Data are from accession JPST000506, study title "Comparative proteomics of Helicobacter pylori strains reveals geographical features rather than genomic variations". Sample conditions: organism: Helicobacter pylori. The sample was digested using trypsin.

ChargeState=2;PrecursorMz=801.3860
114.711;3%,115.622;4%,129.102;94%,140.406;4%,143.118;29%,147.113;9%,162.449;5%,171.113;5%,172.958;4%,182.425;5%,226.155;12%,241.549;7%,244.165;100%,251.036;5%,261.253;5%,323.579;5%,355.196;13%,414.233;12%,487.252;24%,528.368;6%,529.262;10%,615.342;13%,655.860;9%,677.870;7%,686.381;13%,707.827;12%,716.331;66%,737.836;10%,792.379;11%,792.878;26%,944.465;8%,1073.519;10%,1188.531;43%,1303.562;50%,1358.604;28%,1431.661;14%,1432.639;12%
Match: AVKDDEEEAKNEPK
Assignment confidence: secure
Modified residues: none; Precursor error: -0.4 ppm; Explained intensity: 87%; Bonds covered: 10 of 13; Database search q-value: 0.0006; Source protein: Sec-independent protein translocase protein TatA (tatA, O25088); Location: 43-56
Fragment assignments: 129.102 (y1-H2O+), 143.118 (a2+), 147.113 (y1+), 171.113 (b2+), 226.155 (y2-H2O+), 244.165 (y2+), 355.196 (y3-H2O+), 414.233 (b4+), 487.252 (y4+), 529.262 (b5+), 615.342 (y5+), 686.381 (y6+), 707.827 (y12-NH3++), 716.331 (y12++), 792.379 (precursor-H2O++), 792.878 (precursor-NH3++), 944.465 (y8+), 1073.519 (y9+), 1188.531 (y10+), 1303.562 (y11+), 1358.604 (b12+), 1431.661 (y12+)